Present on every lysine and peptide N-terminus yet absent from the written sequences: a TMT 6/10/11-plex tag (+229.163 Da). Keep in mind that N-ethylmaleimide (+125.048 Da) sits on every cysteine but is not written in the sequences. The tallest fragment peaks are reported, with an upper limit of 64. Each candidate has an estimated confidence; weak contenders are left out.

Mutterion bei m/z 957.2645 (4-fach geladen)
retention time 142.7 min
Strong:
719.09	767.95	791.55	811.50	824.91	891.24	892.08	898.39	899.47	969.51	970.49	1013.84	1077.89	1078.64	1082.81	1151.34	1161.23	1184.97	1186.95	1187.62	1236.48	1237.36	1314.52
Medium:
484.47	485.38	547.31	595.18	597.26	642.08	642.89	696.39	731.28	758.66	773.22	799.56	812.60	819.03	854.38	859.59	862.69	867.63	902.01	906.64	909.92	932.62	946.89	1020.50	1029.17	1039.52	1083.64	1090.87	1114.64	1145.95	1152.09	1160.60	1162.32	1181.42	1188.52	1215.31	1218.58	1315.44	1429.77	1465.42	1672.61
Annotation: [(969.51, "y(9) or b(8)"), (1077.89, "b(18)++"), (1236.48, "b(21)++"), (1186.95, "b(20)++"), (1151.34, "b(19)++"), (891.24, "b(15)++"), (1082.81, "y(10)"), (898.39, "y(8)"), (811.50, "y(7)"), (1083.64, "y(10) M+1"), (484.47, "y(4)"), (799.56, "b(6)"), (597.26, "y(5)"), (1039.52, "b(9)-NH3"), (696.39, "y(6)"), (1181.42, "y(11)")]
Peptide candidates: {"STQPGVVASQVLDLRDEEFAVSSVLASDVIHATR": "almost certain"}
Molecular formula: C163[13C]4H274N45[15N]O56; Calculated mass: 3825.0111 Da; Error: +4.6 ppm; Intensity explained: 36%; Bonds covered: 13 of 33; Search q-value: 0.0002; Species: Mus musculus; Precursor neutral mass: 3825.029 Da; Order taken from the database: S1-V6, V7-R15, D16-E18, L25-A26, H31-R34

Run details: Derived from Mus musculus. enzyme=trypsin. Fragment spectra were generated by CID and measured on LTQ Orbitrap Velos. Fragment m/z values are accurate only to about 0.5.